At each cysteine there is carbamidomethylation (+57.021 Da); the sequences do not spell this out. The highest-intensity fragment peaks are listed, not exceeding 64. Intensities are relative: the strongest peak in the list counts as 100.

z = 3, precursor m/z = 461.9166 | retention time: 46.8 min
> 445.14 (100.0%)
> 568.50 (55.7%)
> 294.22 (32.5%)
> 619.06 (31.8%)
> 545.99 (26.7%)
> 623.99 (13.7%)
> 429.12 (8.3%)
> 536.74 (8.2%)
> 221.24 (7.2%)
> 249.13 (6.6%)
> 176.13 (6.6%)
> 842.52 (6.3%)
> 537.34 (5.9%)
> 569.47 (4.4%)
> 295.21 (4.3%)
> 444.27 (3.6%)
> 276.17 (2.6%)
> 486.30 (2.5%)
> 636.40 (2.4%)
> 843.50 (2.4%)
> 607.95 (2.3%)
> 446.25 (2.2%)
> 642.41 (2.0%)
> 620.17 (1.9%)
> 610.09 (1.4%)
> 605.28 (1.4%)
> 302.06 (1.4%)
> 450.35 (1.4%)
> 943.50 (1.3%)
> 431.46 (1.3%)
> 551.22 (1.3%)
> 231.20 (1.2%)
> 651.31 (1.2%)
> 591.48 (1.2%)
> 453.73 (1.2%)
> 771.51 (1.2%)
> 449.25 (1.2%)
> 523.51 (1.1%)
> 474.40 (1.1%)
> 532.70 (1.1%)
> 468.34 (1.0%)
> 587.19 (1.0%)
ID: FTAEGVKEIDFK
Est. probability: 99%
Intensity explained: 47%
Measured neutral mass: 1382.728 Da
What each peak is: y2 = 294.22, y10^2 = 568.50, y11^2 = 619.06, b2 = 249.13, b10^2 = 545.99, y2-H2O = 276.17, b10-H2O^2 = 536.74, a2 = 221.24

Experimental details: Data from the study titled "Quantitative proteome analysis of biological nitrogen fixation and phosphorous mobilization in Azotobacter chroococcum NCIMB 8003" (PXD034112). Proteins were cut into peptides with trypsin. The fragmentation method was CID, and the measurements were made on Orbitrap Fusion. MS2 resolution: low (0.5 m/z tolerance).